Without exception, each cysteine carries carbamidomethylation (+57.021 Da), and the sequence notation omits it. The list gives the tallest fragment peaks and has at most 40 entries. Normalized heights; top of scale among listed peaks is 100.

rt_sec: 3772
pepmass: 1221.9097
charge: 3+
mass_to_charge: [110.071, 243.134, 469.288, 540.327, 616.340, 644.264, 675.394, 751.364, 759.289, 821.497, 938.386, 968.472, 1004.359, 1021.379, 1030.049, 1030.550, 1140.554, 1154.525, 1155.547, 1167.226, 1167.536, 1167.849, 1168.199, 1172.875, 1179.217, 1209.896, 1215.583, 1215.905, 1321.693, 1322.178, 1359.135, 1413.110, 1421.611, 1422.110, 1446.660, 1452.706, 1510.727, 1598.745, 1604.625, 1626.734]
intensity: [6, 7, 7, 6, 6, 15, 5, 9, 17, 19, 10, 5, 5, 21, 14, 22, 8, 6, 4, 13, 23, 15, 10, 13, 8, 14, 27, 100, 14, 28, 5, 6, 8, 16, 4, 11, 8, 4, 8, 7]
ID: QDREDDFDWNPADRDNAIGFYMAVPALAGHKK selected as M+1 (probable, 85%)
Modifications: none | Intensity explained: 59% | Backbone bonds with an ion: 8 of 31 | Protein match: Epidermal growth factor-like protein 6 (EGFL6, Q8IUX8) | Measured neutral mass: 3662.707 Da (M+1 peak)
Matched peaks:
- 469.288: y4
- 540.327: y5
- 821.497: y8
- 1030.049: y19++
- 1452.706: y26++
- 644.264: b5
- 759.289: b6
- 1021.379: b8
- 1604.625: b13
- 938.386: b15++
- 1421.611: b24++
- 1004.359: b8-NH3
- 1413.110: b24-NH3++
- 1215.583: prec-H2O+++
- 1215.905: prec-NH3+++
- 110.071: immonium H
- 1030.550: y19++ 13C
- 1422.110: b24++ 13C

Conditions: Sample species: Homo sapiens. The peptides result from digestion with trypsin. MS/MS fragmentation: HCD.